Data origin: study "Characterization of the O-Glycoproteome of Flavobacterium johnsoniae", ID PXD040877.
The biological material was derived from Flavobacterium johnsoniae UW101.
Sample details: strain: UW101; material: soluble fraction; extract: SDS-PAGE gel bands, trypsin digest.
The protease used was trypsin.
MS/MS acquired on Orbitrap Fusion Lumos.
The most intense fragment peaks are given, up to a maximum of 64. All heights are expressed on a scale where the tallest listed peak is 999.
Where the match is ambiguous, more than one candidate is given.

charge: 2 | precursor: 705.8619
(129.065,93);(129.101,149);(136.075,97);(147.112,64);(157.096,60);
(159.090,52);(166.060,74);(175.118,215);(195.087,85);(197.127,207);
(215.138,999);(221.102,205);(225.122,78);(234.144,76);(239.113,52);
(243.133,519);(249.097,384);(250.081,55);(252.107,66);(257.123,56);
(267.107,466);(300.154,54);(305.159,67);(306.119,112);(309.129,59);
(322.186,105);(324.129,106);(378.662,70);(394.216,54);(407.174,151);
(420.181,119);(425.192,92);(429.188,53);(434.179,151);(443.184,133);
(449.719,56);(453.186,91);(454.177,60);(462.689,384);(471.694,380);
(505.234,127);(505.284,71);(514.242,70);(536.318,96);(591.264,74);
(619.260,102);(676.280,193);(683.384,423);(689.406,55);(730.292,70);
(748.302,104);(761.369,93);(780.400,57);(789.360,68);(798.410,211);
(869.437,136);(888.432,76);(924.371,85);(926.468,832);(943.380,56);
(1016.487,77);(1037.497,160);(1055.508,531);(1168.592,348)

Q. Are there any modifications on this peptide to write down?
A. No, nothing to report.

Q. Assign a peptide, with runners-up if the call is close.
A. EIIEGADFTIFR
How sure: 99%

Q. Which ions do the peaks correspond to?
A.
y1	175.118
y2	322.186
y4	536.318
y5	683.384
y6	798.410
y8	926.468
y9	1055.508
y10	1168.592
b2	243.133
y2-NH3	305.159
y6-H2O	780.400
y9-H2O	1037.497
b2-H2O	225.122
a2	215.138
int. GA	129.065
int. IEG	300.154

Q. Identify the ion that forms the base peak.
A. The ion observed at m/z 215.138 is a2. It represents the first 2 residues (EI), charge 1+, minus CO.

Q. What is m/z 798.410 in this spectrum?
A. The peak at m/z 798.410 is the ion y6, which here means the last 6 residues (DFTIFR), charge 1+.

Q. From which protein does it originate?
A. 3-isopropylmalate dehydrogenase (leuB, A5FFY7), residues 124 to 135.

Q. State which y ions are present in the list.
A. y1, y2, y4, y5, y6, y8, y9 and y10.